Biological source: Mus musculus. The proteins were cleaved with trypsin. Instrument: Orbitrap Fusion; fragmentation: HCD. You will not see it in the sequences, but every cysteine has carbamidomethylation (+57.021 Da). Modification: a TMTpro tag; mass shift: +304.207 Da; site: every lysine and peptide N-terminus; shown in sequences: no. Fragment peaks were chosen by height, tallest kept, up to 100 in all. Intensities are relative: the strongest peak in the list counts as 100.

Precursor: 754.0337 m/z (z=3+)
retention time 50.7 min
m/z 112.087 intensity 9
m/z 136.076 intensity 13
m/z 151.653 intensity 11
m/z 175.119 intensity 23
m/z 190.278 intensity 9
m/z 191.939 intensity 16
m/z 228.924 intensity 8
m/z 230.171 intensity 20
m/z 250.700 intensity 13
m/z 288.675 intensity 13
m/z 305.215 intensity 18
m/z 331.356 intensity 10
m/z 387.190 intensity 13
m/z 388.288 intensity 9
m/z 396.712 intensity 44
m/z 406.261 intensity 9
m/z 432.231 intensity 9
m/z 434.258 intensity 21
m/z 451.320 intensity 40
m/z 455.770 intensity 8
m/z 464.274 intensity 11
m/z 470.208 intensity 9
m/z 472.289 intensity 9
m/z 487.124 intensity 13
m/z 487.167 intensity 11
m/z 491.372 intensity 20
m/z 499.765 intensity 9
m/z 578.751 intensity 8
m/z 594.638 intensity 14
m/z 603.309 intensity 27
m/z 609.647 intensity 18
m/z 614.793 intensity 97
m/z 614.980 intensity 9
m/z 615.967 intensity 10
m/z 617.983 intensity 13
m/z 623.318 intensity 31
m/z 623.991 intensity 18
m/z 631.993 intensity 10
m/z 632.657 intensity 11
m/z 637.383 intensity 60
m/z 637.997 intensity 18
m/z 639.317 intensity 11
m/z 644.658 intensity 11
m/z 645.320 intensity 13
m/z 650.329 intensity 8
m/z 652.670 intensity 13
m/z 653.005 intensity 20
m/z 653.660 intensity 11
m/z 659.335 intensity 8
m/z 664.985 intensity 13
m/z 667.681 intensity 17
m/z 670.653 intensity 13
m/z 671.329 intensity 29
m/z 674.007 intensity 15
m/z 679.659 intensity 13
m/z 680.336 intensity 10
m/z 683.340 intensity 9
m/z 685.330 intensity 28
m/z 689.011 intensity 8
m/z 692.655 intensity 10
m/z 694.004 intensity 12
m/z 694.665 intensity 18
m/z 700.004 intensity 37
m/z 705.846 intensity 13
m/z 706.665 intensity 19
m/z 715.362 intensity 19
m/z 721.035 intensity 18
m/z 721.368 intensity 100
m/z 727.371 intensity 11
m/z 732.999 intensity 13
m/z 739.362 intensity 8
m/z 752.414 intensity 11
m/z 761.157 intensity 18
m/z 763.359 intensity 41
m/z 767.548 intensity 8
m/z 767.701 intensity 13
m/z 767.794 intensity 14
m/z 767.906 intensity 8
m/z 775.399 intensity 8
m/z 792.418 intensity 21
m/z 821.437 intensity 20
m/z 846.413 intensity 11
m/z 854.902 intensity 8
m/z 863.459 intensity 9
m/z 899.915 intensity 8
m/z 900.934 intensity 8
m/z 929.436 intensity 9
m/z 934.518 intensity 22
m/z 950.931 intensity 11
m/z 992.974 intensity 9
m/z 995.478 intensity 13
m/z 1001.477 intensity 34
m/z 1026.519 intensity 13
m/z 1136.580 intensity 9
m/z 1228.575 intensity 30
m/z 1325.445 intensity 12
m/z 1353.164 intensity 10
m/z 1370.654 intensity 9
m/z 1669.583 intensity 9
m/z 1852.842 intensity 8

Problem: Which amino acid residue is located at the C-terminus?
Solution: K, that is, lysine.

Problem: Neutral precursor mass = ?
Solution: Using (m/z − 1.00728) × 3, the mass is 2259.079 Da.

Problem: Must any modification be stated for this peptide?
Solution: Yes, phosphorylation on S10.

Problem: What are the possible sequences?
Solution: RDTDAYSDLS[+79.9663]DGEK
Estimated confidence: 0.90

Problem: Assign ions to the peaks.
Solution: 721.37 is p-H3PO4 3+ | 614.79 is b8 2+ | 637.38 is y3 | 396.71 is b4 2+ | 763.36 is b11-H3PO4 2+ | 451.32 is y1 | 1228.58 is b8 | 671.33 is b9 2+ | 934.52 is y6-H3PO4 | 792.42 is b4 | 821.44 is y5-H3PO4 | 305.22 is tag ion | 136.08 is immonium Y | 705.85 is b10-H3PO4 2+ | 288.68 is b2 2+ | 1026.52 is b6 | 752.41 is y4 | 432.23 is b5 2+ | 112.09 is immonium R-NH3 | 863.46 is b5 | 1136.58 is y8-H3PO4 | 650.33 is y9-H3PO4 2+ | 775.40 is b4-NH3

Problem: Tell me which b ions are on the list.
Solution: b2, b4, b5, b6, b8 and b9.

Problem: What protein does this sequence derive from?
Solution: Protein FAM131B (Fam131b, Q3TY60), residues 108 to 121.